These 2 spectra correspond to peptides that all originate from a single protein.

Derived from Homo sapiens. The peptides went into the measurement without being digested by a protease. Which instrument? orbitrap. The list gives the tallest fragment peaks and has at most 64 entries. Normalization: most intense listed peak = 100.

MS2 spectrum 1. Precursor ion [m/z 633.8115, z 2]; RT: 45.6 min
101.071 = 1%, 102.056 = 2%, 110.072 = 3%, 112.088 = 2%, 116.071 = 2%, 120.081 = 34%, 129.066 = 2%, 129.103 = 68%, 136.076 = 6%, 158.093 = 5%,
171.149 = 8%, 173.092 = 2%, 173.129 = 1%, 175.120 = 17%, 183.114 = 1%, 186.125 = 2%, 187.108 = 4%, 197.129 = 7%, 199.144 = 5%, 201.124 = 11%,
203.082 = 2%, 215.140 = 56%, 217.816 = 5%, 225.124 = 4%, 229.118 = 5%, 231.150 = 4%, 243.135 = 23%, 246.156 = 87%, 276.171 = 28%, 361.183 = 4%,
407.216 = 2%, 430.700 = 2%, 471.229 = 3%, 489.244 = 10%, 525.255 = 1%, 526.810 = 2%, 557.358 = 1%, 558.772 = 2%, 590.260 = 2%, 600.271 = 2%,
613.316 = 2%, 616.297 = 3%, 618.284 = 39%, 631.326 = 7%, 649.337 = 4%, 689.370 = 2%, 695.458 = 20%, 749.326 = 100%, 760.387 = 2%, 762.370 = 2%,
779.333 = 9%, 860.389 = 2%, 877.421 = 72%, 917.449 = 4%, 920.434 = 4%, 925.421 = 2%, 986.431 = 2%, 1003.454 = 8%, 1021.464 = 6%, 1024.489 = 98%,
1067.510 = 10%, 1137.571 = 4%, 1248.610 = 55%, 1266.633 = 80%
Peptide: EIFKMEQDAR, 0.99
Annotation: 101.071 = imm(Q), 102.056 = a1, 112.088 = imm(R-NH3), 120.081 = imm(F), 158.093 = y1-NH3, 175.120 = y1, 215.140 = a2, 225.124 = b2-H2O, 243.135 = b2, 246.156 = y2, 276.171 = int(FK), 361.183 = y3, 430.700 = y7-NH3 2+, 471.229 = y4-H2O, 489.244 = y4, 600.271 = y5-H2O, 618.284 = y5, 631.326 = b5-H2O, 649.337 = b5, 749.326 = y6, 860.389 = y7-NH3, 877.421 = y7, 1003.454 = b8-H2O, 1021.464 = b8, 1024.489 = y8, 1137.571 = y9

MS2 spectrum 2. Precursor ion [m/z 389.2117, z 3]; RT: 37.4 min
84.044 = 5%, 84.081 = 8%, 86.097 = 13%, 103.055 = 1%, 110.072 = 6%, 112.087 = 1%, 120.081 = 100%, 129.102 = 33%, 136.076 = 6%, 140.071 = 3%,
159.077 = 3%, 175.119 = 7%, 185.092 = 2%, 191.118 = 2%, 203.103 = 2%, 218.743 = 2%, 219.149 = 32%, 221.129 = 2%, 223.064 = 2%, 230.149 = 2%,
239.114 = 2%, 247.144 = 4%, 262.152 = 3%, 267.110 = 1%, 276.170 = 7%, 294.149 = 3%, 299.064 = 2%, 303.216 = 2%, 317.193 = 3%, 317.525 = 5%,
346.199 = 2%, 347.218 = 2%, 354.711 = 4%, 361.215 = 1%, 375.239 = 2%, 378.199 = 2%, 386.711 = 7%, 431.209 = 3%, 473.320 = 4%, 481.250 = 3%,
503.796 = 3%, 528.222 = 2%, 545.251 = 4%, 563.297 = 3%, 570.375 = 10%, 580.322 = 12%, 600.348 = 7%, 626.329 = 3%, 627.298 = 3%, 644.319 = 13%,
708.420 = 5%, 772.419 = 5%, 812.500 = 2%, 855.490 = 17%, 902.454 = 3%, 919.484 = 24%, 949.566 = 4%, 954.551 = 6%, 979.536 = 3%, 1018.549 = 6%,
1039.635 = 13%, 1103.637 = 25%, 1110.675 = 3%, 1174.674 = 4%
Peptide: FVFKVNHM(+15.99)K, 0.99
Annotation: 84.081 = imm(K-NH3), 110.072 = imm(H), 120.081 = imm(F), 129.102 = y1-H2O, 219.149 = a2, 230.149 = y2-CH4SO, 247.144 = b2, 276.170 = int(FK), 294.149 = y2, 354.711 = y6-CH4SO 2+, 375.239 = int(VFK), 378.199 = y6-NH3 2+, 386.711 = y6 2+, 431.209 = y3, 481.250 = y4-CH4SO, 528.222 = y4-NH3, 545.251 = y4, 580.322 = y5-CH4SO, 627.298 = y5-NH3, 644.319 = y5, 708.420 = y6-CH4SO, 772.419 = y6, 855.490 = y7-CH4SO, 902.454 = y7-NH3, 919.484 = y7, 954.551 = y8-CH4SO, 1018.549 = y8

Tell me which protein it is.
Protein APCDD1 (APCDD1, Q8J025).

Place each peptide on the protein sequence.
FVFKVNHMK (362-370), EIFKMEQDAR (423-432).

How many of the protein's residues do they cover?
4% coverage, from 19 of 514 residues.